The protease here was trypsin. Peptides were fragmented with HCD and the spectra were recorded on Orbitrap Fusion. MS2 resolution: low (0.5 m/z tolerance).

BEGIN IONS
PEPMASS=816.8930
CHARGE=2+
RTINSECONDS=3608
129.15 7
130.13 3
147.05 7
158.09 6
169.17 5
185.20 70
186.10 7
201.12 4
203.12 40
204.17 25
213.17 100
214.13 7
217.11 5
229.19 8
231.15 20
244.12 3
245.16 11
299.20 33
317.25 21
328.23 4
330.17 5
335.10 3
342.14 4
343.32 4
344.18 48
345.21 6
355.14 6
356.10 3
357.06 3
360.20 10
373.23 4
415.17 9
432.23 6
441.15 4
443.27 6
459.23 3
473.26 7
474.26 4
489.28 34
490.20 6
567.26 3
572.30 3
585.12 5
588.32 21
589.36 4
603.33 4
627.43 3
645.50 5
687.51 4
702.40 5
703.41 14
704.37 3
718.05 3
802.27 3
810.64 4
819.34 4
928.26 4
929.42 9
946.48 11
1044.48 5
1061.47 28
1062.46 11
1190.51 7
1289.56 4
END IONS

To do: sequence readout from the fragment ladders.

The uncharged mass of the precursor at m/z 816.8930 (2+) is 1631.771 Da.

y ladder, read from the C-terminal end, beginning with water plus a proton (19.018):
y1 147.05: +128.03 = K/Q
y2 204.17: +57.12 = G
y3 317.25: +113.08 = L/I
y4 432.23: +114.98 = D
y5 489.28: +57.05 = G
y6 588.32: +99.04 = V
y7 703.41: +115.09 = D
y9 946.48: +243.07 = a gap, perhaps D + K/Q, or E + N, or G + W, or R + S
y10 1061.47: +114.99 = D
y11 1190.51: +129.04 = E
y12 1289.56: +99.05 = V
Step from the last y ion to MH+: 343.22 = unidentified residues

The b ions, taken from the N-terminus, build up from a proton (1.007):
b2 213.17: +212.16 = a gap, perhaps D + P, or L/I + V
b3 344.18: +131.01 = M
b4 443.27: +99.09 = V
b5 572.30: +129.03 = E

Reading, N- to C-terminus: {212.16}MVED{243.07}DVGDLG(K/Q) (unresolved stretches are given as masses). Read L as L or I.

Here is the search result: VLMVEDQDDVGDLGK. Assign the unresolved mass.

VL weighs 212.152, for the gap of 212.16.
QD weighs 243.086, for the gap of 243.07.
The peptide's calculated mass is 1631.771 Da.

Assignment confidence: 0.99
Annotation: 129.15 = y1-H2O, 147.05 = y1, 185.20 = a2, 204.17 = y2, 213.17 = b2, 299.20 = y3-H2O, 317.25 = y3, 344.18 = b3, 415.17 = y4-NH3 or a4, 432.23 = y4, 443.27 = b4, 489.28 = y5, 490.20 = y5 iso1, 572.30 = b5, 588.32 = y6, 589.36 = y6 iso1, 645.50 = y12++, 703.41 = y7, 704.37 = y7 iso1, 929.42 = y9-NH3, 946.48 = y9, 1044.48 = y10-NH3, 1061.47 = y10, 1062.46 = y10 iso1, 1190.51 = y11, 1289.56 = y12